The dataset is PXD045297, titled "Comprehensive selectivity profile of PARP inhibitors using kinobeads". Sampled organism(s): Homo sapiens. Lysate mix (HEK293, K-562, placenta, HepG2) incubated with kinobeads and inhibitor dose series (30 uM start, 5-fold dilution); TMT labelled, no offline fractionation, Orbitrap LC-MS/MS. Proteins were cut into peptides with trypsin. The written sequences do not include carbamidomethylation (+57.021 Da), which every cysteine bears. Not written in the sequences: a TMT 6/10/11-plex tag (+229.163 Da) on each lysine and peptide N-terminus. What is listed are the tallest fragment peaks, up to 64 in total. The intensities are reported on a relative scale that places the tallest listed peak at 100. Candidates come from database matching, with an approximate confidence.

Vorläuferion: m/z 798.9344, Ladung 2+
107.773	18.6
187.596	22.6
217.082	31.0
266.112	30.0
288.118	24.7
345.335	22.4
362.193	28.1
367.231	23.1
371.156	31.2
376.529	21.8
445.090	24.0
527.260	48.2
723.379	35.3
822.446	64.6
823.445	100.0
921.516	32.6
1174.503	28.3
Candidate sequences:
1. HCPVVVSEATIVG	90%
Chemical formula: C67[13C]4H118N17[15N]O21S; Share of listed intensity explained: 39%; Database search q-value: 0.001; Source protein: Breakpoint cluster region protein (BCR, P11274); Protein positions: 394-406; Taxon: Homo sapiens; Observed mass: 1595.854 Da; Peptide ends: one end was not made by the enzyme; Residues whose order the peaks leave open: P3-V4, S7-G13
Interpreted peaks: b1 367.231, b2 527.260, b4 723.379, b5 822.446, b6 921.516, internal-SEA 288.118